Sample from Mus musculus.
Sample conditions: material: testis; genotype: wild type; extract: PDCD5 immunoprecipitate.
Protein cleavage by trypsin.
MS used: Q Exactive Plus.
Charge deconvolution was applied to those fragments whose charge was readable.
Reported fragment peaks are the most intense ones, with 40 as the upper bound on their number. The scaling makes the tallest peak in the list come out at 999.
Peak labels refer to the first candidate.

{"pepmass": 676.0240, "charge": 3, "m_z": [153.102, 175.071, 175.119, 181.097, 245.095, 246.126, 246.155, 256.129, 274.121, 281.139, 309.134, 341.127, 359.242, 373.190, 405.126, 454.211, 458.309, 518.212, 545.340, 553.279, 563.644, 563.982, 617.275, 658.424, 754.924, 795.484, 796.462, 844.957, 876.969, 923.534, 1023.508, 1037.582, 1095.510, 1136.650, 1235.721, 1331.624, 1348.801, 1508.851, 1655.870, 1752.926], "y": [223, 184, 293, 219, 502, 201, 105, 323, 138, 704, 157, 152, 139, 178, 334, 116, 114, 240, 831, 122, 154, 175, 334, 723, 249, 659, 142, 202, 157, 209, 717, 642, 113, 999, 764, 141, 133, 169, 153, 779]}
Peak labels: 175.119 [y1+ +R]; 246.155 [y2+ +A]; 359.242 [y3+ +L]; 458.309 [y4+ +V]; 545.340 [y5+ +S]; 658.424 [y6+ +L]; 795.484 [y7+ +H]; 923.534 [y8+ +Q]; 1037.582 [y9+ +N]; 1136.650 [y10+ +V]; 1235.721 [y11+ +V]; 1348.801 [y12+ +L]; 1508.851 [y13+ +C[Carbamidomethyl]]; 754.924 [y13++]; 1655.870 [y14+ +M[Oxidation]]; 1752.926 [y15+ +P]; 876.969 [y15++]; 175.071 [b2+ +SS]; 256.129 [b3-H2O+]; 245.095 [internal PM[Oxidation]]; 246.126 [internal C[Carbamidomethyl]L-CO]; 274.121 [internal C[Carbamidomethyl]L]; 373.190 [internal C[Carbamidomethyl]LV]; 405.126 [internal PM[Oxidation]C[Carbamidomethyl]]; 518.212 [internal PM[Oxidation]C[Carbamidomethyl]L]; 617.275 [internal PM[Oxidation]C[Carbamidomethyl]LV]
Candidates, best first:
1. SSVPM[Oxidation]C[Carbamidomethyl]LVVNQHLSVLAR, almost certain
Elemental formula: C86H148N26O26S2 | Cleavages seen: 16 of 17 | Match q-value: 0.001 | Protein: Phosducin-like protein 2 (Pdcl2, Q78Y63) | Location: 120-137